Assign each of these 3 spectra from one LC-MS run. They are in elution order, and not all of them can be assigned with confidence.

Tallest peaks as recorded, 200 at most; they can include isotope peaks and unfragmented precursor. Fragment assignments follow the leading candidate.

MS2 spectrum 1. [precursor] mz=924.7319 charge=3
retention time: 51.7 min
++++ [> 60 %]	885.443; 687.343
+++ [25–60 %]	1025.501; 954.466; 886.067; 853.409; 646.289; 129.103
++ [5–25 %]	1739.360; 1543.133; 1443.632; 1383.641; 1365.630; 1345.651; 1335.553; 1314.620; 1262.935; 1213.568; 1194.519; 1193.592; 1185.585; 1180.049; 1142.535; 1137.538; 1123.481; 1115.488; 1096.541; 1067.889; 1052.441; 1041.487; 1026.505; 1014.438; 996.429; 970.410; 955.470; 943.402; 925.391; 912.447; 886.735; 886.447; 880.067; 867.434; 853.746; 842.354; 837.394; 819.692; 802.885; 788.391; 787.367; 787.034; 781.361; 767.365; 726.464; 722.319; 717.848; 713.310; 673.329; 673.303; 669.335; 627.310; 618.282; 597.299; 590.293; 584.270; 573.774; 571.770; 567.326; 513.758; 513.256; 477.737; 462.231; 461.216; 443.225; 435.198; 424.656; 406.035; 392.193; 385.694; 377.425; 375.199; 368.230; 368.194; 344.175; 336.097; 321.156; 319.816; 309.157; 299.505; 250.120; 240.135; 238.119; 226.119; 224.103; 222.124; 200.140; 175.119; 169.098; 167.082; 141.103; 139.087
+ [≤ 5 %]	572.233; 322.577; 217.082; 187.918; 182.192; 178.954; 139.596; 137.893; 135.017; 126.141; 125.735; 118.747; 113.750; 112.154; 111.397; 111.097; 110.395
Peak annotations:
y1: 175.119
y3: 375.199
y4: 462.231
y5: 590.293
y6: 687.343
y6++: 344.175
y7: 788.391
y8: 885.443
y8++: 443.225
y9: 1052.441
y10: 1123.481
y11: 1194.519
y12++: 646.289
b2: 200.140
b4: 368.230
b6: 567.326
b9: 912.447
b10: 1041.487
b11: 1142.535
b11++: 571.770
b12: 1213.568
b13: 1314.620
y6-H2O: 669.335
y7-H2O++: 385.694
y8-H2O: 867.434
y9-H3PO4: 954.466
y9-H3PO4++: 477.737
y10-H3PO4: 1025.501
y10-H3PO4++: 513.256
y11-H3PO4: 1096.541
y12-H3PO4: 1193.592
y12-H3PO4++: 597.299
b14-H3PO4: 1383.641
internal-PA-CO: 141.103
internal-PA: 169.098
internal-SE: 217.082
internal-PQ: 226.119
internal-PAA: 240.135
internal-S[Phospho]PA: 336.097
internal-PAAQ: 368.194
internal-PAAQSE: 584.270
y10-H3PO4++ isotope: 513.758
y8 isotope: 886.447
y9-H3PO4 isotope: 955.470
y10-H3PO4 isotope: 1026.505
Interpretation: AKPAAQSEEETATS[Phospho]PAAS[Phospho]PTPQSAER
Estimated probability: 0.98
Alternatives: none
Modified residues: phosphorylation on S14 and phosphorylation on S18 | Molecular formula: C107H176N32O50P2 | Cleavages seen: 19 of 25 | Order taken from the database: A1-K2, P3-A4, A5-Q6, S7-E9, A24-E25

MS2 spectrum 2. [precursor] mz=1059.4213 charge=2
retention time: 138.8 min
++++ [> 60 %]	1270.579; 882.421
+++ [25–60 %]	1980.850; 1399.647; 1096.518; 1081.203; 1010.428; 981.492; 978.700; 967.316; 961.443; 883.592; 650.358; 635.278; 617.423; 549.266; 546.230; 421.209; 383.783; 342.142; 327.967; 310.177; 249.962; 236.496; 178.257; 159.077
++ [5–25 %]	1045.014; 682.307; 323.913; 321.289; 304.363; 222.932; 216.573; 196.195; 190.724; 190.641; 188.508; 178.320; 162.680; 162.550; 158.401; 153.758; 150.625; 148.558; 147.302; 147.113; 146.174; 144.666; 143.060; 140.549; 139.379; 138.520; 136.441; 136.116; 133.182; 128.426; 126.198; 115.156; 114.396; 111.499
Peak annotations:
y1: 147.113
y2: 310.177
y5: 682.307
y7: 882.421
y8: 981.492
y9: 1096.518
y11: 1270.579
b2: 159.077
y3-NH3: 421.209
y4-H2O: 549.266
b4-H3PO4: 342.142
precursor-H3PO4++: 1010.428
Interpretation: TGS[Phospho]NIS[Phospho]GASSDVSLDEQYK
Estimated probability: 0.90
Alternatives: T[Phospho]GSNIS[Phospho]GASSDVSLDEQYK 0.05
Modified residues: phosphorylation on S3 and phosphorylation on S6 | Molecular formula: C80H130N22O41P2 | Cleavages seen: 8 of 18 | Order taken from the database: T1-G2, S3-A8, S13-L14, D15-Q17

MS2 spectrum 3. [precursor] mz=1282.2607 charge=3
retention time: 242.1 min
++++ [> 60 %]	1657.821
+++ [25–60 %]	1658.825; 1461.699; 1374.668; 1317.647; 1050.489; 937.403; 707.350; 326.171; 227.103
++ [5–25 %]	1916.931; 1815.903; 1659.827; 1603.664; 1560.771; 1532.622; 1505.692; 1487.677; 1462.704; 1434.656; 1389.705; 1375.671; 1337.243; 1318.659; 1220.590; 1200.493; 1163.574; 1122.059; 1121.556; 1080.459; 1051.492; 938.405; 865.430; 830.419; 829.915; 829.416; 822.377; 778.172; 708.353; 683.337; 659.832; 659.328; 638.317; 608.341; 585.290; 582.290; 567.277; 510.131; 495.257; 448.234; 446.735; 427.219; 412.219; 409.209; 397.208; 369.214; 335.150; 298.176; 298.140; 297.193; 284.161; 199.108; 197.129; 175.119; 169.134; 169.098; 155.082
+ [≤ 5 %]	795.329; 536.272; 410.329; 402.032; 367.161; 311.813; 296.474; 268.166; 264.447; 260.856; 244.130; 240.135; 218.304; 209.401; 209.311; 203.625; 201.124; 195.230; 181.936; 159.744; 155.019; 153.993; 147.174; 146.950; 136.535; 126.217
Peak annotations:
y1: 175.119
y2: 335.150
y3: 448.234
y6: 707.350
y7: 822.377
y8: 937.403
y9: 1050.489
y10: 1163.574
y10++: 582.290
y11: 1220.590
y12: 1317.647
y12++: 659.328
y13: 1374.668
y14: 1461.699
y15: 1560.771
y16: 1657.821
y16++: 829.416
y18: 1815.903
y19: 1916.931
y22++: 1121.556
b4: 369.214
b15: 1532.622
b16: 1603.664
b6-H3PO4: 495.257
b8-H3PO4: 683.337
b15-H3PO4: 1434.656
b16-H3PO4: 1505.692
internal-GP: 155.082
internal-AP: 169.098
internal-PV-CO: 169.134
internal-PV: 197.129
internal-PE-CO: 199.108
internal-VT: 201.124
internal-PE: 227.103
internal-VSG: 244.130
internal-VAP: 268.166
internal-PVS: 284.161
internal-APE: 298.140
internal-PEV: 326.171
internal-VAPE: 397.208
internal-PEVT: 427.219
internal-PEVTSA: 585.290
y12++ isotope: 659.832
y6 isotope: 708.353
y16++ isotope: 829.915
y16++ 2nd isotope: 830.419
y8 isotope: 938.405
y9 isotope: 1051.492
y22++ isotope: 1122.059
y12 isotope: 1318.659
y13 isotope: 1375.671
y14 isotope: 1462.704
y16 isotope: 1658.825
y16 2nd isotope: 1659.827
Interpretation: LASPS[Phospho]GSTSS[Phospho]GLEVVAPEVTSAPVSGPGILDDSATIC[Carbamidomethyl]R
Estimated probability: 0.20
Alternatives: LASPS[Phospho]GSTS[Phospho]SGLEVVAPEVTSAPVSGPGILDDSATIC[Carbamidomethyl]R 0.15; LAS[Phospho]PSGSTSS[Phospho]GLEVVAPEVTSAPVSGPGILDDSATIC[Carbamidomethyl]R 0.15; LASPSGS[Phospho]TSS[Phospho]GLEVVAPEVTSAPVSGPGILDDSATIC[Carbamidomethyl]R 0.10; something else 0.40

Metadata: The specimen is from Mus musculus. Primary cerebellar neural progenitor cells, trypsin digestion, phosphopeptide analysis; nano-LC (EASY-nLC 1200, PepMap C18, 260 min gradient) on Orbitrap Fusion Lumos, data-dependent HCD MS/MS, label-free; PEAKS Studio 8.5. The sample: material: cerebellar neural progenitor cells (primary culture); extract: phosphopeptides. The digest was prepared with trypsin.